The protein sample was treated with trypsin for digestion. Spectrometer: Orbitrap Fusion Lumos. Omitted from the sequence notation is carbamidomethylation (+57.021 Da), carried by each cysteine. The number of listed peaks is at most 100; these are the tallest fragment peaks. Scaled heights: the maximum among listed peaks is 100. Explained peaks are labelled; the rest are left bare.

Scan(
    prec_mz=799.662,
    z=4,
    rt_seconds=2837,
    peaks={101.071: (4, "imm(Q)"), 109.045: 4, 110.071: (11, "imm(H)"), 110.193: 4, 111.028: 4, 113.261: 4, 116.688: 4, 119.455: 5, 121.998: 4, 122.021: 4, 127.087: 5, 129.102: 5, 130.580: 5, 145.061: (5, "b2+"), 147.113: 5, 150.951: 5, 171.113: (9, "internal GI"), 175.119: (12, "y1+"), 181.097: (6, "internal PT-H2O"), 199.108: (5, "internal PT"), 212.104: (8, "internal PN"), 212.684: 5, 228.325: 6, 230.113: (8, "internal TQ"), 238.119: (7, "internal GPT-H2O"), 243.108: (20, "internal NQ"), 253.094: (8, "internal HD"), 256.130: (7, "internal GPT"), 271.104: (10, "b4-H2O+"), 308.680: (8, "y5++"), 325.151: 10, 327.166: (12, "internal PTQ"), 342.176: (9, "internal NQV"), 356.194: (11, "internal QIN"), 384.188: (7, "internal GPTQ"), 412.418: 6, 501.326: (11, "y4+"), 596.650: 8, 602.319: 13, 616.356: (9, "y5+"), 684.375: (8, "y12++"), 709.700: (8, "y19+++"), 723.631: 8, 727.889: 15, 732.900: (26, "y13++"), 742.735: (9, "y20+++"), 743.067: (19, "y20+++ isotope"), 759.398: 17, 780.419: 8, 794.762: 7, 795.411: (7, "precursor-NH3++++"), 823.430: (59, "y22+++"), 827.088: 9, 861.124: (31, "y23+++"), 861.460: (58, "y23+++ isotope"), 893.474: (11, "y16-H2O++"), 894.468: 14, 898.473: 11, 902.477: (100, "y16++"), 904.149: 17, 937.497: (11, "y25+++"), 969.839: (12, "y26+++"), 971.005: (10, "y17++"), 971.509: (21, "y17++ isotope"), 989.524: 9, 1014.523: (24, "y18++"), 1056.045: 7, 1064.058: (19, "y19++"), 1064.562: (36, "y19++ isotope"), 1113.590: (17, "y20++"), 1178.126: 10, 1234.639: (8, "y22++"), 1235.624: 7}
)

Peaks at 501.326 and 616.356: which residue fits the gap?
Gap: 115.030 | Match: aspartate (D) | Residue mass: 115.027

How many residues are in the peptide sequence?
The peptide is 30 residues long.

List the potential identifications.
GSSGPTQINQVVSHPNQPLTITAHDDRGIR
ID confidence: almost certain

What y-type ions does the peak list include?
y1, y4, y5, y12, y13, y16, y17, y18, y19, y20, y22, y23, y25 and y26.

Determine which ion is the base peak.
m/z 902.477 = y16++; the last 16 residues (PNQPLTITAHDDRGIR), charge 2+.